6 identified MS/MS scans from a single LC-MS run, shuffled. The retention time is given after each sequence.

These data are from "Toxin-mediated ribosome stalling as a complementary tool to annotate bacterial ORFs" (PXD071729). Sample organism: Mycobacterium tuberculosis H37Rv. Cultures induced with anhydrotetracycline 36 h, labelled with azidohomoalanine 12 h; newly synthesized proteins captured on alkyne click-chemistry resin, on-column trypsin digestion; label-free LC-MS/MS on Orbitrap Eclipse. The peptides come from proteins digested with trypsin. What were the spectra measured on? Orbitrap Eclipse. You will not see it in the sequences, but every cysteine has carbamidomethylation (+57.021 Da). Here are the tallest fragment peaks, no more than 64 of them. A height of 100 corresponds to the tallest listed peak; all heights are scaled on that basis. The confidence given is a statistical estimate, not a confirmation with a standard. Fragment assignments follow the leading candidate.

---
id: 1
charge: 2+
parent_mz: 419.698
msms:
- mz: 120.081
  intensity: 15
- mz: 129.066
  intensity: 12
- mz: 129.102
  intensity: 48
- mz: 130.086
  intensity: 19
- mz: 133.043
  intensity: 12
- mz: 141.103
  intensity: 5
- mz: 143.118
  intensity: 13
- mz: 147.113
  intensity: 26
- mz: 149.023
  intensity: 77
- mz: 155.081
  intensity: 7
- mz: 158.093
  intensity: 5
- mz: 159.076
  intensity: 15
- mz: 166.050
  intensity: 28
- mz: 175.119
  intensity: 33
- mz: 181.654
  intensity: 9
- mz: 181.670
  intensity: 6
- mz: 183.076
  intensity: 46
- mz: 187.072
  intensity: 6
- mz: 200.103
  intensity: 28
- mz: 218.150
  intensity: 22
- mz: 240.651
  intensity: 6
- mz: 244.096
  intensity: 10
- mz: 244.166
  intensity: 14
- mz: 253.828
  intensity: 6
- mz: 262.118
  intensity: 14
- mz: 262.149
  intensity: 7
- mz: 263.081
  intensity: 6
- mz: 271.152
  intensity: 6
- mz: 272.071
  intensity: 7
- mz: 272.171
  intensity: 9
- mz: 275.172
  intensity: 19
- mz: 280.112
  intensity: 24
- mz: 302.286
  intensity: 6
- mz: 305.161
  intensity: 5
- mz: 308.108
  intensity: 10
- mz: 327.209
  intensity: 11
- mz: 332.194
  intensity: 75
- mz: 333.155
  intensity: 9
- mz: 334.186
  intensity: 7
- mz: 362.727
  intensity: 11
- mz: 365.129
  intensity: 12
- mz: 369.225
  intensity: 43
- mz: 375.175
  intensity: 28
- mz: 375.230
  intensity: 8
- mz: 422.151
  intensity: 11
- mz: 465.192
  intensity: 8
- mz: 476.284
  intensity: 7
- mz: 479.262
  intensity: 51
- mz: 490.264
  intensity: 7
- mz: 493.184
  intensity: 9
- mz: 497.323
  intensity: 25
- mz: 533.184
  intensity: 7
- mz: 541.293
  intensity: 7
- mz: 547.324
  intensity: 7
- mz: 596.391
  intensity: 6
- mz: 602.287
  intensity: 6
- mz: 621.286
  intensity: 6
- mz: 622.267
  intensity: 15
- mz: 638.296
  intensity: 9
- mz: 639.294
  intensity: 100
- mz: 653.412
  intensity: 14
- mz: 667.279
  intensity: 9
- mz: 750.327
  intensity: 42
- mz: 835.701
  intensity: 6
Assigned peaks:
120.081 Imm-F
129.066 internal GA
129.102 y1-H2O
130.086 y1-NH3
133.043 Imm-C(cam)
147.113 y1
183.076 b2-NH3
200.103 b2
218.150 y2
262.118 internal FGG
275.172 y3
280.112 internal CF-CO
308.108 internal CF
332.194 y4
333.155 internal FGGA
365.129 internal CFG
422.151 internal CFGG
479.262 y5
493.184 internal QCFG
622.267 y6-NH3
639.294 y6
750.327 y7-NH3
Peptide: AQCFGGAK (prob. 99%)
Retention time: 23.9 min

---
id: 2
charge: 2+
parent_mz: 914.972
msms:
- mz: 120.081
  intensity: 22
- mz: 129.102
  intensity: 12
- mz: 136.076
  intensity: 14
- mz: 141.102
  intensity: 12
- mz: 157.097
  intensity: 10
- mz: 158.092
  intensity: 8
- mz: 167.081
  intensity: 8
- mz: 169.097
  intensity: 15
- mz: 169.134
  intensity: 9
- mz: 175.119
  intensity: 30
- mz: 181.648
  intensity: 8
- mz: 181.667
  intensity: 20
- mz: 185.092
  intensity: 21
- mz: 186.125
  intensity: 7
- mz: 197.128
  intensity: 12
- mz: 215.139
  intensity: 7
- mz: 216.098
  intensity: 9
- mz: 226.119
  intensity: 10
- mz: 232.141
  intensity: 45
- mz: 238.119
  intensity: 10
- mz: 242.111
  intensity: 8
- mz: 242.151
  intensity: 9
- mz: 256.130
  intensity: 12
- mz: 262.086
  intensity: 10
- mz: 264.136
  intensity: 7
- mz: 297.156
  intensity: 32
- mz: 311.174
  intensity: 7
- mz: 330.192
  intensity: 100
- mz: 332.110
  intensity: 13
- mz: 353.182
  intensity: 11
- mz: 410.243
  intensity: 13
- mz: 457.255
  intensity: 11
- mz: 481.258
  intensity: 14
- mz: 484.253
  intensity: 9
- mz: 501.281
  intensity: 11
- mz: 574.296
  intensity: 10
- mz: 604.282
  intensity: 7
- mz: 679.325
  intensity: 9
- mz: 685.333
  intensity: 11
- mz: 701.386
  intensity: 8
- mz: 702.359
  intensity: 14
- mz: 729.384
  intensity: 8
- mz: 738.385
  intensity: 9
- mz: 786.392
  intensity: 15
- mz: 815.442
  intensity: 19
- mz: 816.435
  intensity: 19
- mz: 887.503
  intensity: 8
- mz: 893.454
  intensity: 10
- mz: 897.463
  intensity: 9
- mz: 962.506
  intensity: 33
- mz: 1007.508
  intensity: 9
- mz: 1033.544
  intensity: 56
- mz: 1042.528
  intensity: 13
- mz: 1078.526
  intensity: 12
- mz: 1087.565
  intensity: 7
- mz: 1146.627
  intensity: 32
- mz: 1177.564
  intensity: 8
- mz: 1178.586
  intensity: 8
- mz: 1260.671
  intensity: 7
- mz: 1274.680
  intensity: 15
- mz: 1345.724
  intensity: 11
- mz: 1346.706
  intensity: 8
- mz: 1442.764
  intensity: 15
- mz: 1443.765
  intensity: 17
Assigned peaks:
120.081 Imm-F
158.092 y1-NH3
175.119 y1
232.141 y2
238.119 internal APS-H2O
256.130 internal APS
297.156 internal PAQ
353.182 internal APSP
410.243 internal PAQL
574.296 y5
685.333 y6-NH3
702.359 y6
815.442 y7
962.506 y8
1033.544 y9
1146.627 y10
1274.680 y11
1345.724 y12
Peptide: MAPSPAQLAFLQQVDGR (prob. 99%)
Retention time: 113.2 min

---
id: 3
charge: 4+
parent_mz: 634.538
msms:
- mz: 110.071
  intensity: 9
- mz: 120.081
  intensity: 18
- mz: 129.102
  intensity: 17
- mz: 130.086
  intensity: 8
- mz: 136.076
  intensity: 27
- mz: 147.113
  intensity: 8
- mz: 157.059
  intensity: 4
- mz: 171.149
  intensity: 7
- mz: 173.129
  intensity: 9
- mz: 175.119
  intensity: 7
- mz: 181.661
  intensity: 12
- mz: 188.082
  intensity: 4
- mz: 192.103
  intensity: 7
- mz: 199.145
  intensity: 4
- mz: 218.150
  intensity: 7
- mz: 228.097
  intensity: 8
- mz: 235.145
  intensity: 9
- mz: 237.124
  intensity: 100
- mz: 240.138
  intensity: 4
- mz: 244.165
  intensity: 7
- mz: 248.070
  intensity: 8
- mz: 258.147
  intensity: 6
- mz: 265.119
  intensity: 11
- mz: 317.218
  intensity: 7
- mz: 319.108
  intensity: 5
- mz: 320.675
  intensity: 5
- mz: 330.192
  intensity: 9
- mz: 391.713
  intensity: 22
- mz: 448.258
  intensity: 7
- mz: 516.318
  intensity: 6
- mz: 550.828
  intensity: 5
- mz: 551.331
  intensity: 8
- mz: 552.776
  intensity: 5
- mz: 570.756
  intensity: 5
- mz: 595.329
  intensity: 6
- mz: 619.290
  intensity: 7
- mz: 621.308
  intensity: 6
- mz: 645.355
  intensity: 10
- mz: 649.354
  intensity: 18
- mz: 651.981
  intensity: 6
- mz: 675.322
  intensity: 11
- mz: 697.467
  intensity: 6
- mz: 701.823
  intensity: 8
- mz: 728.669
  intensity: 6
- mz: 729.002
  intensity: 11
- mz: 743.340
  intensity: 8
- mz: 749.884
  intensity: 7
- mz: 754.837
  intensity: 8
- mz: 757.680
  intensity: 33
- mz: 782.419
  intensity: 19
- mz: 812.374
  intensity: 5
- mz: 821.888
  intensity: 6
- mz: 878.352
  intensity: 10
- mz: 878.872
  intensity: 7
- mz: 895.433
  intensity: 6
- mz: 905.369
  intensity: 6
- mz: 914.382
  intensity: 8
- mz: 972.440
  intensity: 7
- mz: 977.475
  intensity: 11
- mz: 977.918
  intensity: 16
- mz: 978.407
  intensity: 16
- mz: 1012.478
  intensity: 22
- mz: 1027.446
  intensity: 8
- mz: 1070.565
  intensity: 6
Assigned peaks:
110.071 Imm-H
120.081 Imm-F
129.102 y1-H2O
130.086 y1-NH3
136.076 Imm-Y
147.113 y1
218.150 y2
237.124 a2
248.070 internal SC
265.119 b2
317.218 y3
319.108 internal SCA
391.713 y7(2+)
448.258 y8(2+)
516.318 y5
645.355 y6
675.322 y17(3+)
728.669 y18(3+)
729.002 y18(3+) M+1
757.680 y19(3+)
782.419 y7
821.888 y14(2+)
895.433 y15(2+)
1012.478 y17(2+)
Peptide: TYSCAYFERDDMTLHEAQVAK (prob. 99%)
Retention time: 124.8 min

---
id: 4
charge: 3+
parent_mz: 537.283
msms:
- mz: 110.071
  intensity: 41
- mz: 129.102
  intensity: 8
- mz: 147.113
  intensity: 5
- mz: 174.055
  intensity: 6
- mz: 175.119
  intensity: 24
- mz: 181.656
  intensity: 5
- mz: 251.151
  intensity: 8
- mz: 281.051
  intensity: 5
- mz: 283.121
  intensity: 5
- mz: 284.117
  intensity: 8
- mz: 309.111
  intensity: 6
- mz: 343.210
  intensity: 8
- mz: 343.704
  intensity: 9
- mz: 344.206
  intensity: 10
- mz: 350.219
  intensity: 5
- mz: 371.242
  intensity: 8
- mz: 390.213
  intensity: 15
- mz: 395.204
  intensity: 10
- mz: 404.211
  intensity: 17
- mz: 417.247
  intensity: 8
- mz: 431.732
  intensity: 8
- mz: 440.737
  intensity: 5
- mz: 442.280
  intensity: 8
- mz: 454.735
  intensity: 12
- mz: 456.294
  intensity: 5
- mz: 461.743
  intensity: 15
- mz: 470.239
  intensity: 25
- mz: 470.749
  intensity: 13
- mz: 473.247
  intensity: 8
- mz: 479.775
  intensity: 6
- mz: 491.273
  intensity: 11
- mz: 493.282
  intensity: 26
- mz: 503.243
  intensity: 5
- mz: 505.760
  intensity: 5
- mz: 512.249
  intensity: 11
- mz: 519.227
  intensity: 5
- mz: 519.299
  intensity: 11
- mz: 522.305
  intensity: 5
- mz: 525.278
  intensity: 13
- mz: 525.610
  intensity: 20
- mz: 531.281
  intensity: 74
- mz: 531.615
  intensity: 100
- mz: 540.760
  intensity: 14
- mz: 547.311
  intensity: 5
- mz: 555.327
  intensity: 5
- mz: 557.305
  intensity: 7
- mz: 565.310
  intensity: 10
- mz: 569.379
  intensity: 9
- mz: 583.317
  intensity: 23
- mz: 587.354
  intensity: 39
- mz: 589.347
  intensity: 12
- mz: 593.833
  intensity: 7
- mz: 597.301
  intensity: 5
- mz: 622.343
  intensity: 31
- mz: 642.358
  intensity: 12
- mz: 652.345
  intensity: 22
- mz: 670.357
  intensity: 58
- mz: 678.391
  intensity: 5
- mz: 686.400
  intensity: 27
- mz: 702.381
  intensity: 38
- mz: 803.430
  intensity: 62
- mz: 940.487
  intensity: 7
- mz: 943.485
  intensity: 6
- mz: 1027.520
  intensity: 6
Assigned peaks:
110.071 Imm-H
175.119 y1
395.204 b7-H2O(2+)
404.211 b7(2+)
417.247 y3
454.735 b8(2+)
461.743 y8-H2O(2+)
470.239 b4
470.749 y8(2+)
503.243 b9-H2O(2+)
512.249 b9(2+)
531.281 parent-H2O(3+)
531.615 parent-H2O(3+) M+1
540.760 b10(2+)
555.327 a5
565.310 b5-H2O
583.317 b5
587.354 y5
597.301 b11(2+)
642.358 a6
652.345 b6-H2O
670.357 b6
702.381 y6
803.430 y7
940.487 y8
1027.520 y9
Peptide: RSPELSHTDGLIER (prob. 99%)
Further peaks fit a co-eluting peptide: LHVSAGIGTSPFAPVR [z=3] - b2 251.151, b3 350.219, y3 371.242, y4 442.280, y5 589.347, y6 686.400
Retention time: 125.2 min

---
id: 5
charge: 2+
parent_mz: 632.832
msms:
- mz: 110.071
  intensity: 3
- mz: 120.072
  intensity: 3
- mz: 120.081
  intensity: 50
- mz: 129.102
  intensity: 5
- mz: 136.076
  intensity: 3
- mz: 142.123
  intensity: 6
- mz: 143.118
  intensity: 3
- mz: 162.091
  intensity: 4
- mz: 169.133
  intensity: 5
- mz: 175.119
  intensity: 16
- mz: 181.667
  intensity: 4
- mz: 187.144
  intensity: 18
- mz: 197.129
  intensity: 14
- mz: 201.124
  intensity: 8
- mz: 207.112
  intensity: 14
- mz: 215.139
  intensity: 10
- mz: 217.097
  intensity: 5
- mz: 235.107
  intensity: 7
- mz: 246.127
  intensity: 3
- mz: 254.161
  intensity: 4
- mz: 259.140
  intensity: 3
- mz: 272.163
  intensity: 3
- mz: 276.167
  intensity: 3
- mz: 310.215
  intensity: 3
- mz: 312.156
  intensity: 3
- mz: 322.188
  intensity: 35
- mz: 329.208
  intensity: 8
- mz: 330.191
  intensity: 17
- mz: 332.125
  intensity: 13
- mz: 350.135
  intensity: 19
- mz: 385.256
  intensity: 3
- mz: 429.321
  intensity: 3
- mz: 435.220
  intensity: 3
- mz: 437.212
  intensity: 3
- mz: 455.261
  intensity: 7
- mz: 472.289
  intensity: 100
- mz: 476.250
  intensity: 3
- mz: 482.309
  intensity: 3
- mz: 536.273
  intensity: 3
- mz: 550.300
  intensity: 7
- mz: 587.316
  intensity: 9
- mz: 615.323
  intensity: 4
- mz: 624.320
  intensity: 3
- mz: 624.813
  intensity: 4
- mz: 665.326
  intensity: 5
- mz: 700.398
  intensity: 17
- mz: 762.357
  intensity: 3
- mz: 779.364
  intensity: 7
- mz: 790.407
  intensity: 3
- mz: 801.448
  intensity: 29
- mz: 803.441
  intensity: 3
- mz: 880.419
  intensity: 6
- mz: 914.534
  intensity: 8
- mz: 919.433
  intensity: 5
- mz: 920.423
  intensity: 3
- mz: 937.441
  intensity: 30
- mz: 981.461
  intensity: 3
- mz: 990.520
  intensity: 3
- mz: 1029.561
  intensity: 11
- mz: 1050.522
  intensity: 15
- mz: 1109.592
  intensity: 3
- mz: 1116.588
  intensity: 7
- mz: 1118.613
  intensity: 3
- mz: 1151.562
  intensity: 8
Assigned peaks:
120.081 Imm-F
175.119 y1
187.144 a2
197.129 b2-H2O
215.139 b2
272.163 internal TLG
310.215 b3-H2O
322.188 y2
437.212 y3
550.300 y4
624.320 parent-NH3(2+)
665.326 y5
779.364 y6
880.419 y7
919.433 y8-H2O
920.423 y8-NH3
937.441 y8
1050.522 y9
1151.562 y10
Peptide: ITLGTNDIDFR (prob. 99%)
Further peaks fit a co-eluting peptide: FSDLTLDPVTR [z=2] - b2 235.107, y2 276.167, b3 350.135, y4 472.289, y5 587.316, y6 700.398, y7 801.448, y8 914.534, y9 1029.561, y10 1116.588
Retention time: 100.1 min

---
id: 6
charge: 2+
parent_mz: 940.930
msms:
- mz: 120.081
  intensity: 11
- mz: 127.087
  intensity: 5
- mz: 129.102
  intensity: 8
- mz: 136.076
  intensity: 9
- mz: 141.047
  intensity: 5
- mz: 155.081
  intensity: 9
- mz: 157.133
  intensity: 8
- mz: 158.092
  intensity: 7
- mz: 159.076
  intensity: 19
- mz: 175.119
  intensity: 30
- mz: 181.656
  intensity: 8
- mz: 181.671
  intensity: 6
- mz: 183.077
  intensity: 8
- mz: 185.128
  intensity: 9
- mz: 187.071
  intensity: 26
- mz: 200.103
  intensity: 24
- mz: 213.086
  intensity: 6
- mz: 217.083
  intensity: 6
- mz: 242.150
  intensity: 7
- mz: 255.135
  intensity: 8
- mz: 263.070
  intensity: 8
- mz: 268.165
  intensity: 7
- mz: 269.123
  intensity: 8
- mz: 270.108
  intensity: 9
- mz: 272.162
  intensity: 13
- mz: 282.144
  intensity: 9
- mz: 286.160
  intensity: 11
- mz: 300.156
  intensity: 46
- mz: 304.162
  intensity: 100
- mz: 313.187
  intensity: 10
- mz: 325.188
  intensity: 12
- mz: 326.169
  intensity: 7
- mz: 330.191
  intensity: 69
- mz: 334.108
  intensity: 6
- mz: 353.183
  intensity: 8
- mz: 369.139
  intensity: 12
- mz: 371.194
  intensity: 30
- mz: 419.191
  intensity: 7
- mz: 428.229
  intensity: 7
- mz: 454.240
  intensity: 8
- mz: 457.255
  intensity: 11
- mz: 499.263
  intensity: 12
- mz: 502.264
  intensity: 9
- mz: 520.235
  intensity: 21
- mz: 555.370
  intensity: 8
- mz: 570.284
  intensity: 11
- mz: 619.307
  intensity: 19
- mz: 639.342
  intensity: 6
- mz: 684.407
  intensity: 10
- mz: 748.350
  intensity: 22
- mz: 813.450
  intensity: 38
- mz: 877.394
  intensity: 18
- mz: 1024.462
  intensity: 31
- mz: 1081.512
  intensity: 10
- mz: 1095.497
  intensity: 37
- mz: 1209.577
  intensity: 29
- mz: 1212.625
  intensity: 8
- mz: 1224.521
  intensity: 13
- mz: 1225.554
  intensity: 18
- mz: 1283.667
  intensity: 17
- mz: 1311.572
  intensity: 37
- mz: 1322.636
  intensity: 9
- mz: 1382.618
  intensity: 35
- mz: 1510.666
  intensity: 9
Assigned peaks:
120.081 Imm-F
157.133 internal AL-CO
158.092 y1-NH3
159.076 a2
175.119 y1
185.128 internal AL
187.071 b2
217.083 internal SE
272.162 a3
282.144 b3-H2O
300.156 b3
304.162 y2
353.183 b4-H2O
371.194 b4
419.191 y3
520.235 y4
570.284 b6
619.307 y5
748.350 y6
877.394 y7
1024.462 y8
1095.497 y9
1311.572 y11
1382.618 y12
1510.666 y13
Peptide: DALAQASEAFEEVTDER (prob. 99%)
Further peaks fit a co-eluting peptide: AGALWVAANVDPTLPTER [z=2] - b3 200.103, b4 313.187, y4 502.264, y7 813.450, y11 1212.625, y12 1283.667
Retention time: 113.2 min